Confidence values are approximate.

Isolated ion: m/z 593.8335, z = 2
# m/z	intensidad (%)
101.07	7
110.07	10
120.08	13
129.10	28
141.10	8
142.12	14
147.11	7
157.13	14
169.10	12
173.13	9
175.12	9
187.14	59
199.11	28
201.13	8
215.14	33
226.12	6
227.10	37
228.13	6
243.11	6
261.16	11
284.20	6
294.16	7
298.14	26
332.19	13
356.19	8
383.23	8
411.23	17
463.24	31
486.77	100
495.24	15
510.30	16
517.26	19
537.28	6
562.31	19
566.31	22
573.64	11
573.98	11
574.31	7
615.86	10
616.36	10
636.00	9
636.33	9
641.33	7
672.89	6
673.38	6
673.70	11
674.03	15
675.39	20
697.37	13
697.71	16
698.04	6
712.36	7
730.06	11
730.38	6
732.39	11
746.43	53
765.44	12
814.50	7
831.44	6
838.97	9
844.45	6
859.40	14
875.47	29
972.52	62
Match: ITPEALVMANK, 0.99
Modifications: none
Elemental formula: C52H91N13O16S
Calculated monoisotopic mass: 1185.6427 Da
From protein: Homoserine dehydrogenase (hom, Q6LWK7)
Residues: 250-260
Taxon: Methanococcus maripaludis
Order not shown by the fragments: none
Ion assignments: y9^2 at 486.77, y9 at 972.52, a2 at 187.14, y7 at 746.43, internal PE at 227.10, b2 at 215.14, y4 at 463.24, y8 at 875.47, y1-H2O at 129.10, internal TP at 199.11, internal PEA at 298.14, y6 at 675.39, y5 at 562.31, internal PEAL at 411.23, internal PEALV at 510.30, y3 at 332.19, y2 at 261.16, y1 at 147.11, y10^2 at 537.28, a3 at 284.20

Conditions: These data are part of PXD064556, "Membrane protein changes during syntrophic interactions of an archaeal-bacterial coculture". Species in the dataset: Nitratidesulfovibrio vulgaris str. Hildenborough and Methanococcus maripaludis S2. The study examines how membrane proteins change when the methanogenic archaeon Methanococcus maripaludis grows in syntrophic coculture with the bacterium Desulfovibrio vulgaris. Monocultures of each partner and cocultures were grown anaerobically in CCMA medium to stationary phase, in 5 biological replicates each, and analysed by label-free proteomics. Recorded for this sample: material: whole cells; medium: CCMA medium, anaerobic, 37 °C; time: stationary phase. The enzyme used for digestion was trypsin. The spectra come from Orbitrap Exploris 480, and fragmentation was by HCD.